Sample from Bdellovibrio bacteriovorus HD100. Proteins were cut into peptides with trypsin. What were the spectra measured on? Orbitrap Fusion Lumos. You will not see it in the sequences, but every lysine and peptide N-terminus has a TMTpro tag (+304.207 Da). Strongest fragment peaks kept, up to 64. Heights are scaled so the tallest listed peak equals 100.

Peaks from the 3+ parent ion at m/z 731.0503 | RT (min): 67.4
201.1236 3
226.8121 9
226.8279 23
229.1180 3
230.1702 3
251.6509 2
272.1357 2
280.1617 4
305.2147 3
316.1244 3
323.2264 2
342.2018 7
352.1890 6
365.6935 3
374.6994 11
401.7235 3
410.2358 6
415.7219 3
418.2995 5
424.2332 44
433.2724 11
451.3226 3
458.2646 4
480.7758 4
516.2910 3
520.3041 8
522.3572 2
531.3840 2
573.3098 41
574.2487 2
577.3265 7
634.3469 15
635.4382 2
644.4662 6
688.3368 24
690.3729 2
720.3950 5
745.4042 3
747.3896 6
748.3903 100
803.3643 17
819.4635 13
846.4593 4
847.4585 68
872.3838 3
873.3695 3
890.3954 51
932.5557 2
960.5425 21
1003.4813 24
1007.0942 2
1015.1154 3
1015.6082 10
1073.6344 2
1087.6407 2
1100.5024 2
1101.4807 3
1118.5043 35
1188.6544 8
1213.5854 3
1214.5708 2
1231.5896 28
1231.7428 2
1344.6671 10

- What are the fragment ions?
  y5 (516.2910); y6 +G (573.3098); y7 +D (688.3368); y8 +D (803.3643); y9 +S (890.3954); y10 +I (1003.4813); y11 +D (1118.5043); y12 +I (1231.5896); y13 +I (1344.6671); b1 +Q (433.2724); b2 +S (520.3041); b3 +G (577.3265); b4 +G (634.3469); b5 +N (748.3903); b6 +V (847.4585); b7 +I (960.5425); b8 +I (1073.6344); b9 +D (1188.6544); y2-NH3 (272.1357); y9-H2O (872.3838); y9-NH3 (873.3695); y11-H2O (1100.5024); y11-NH3 (1101.4807); y12-H2O (1213.5854); y12-NH3 (1214.5708); a5 (720.3950); a6 (819.4635); internal IS (201.1236); internal ID (229.1180); internal SGGN (316.1244); internal IID (342.2018); whole tag (305.2147)

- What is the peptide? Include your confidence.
  QSGGNVIIDISDDGGGINR
Est. probability: 0.99
Alternatives: -

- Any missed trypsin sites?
  Count: 0.

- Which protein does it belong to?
  histidine kinase (cheA, Q6MHS1), residues 408 to 426.

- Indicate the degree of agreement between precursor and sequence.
  Compared with the calculated m/z (731.0473), the error amounts to +4.1 ppm.

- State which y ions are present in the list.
  y5, y6, y7, y8, y9, y10, y11, y12 and y13.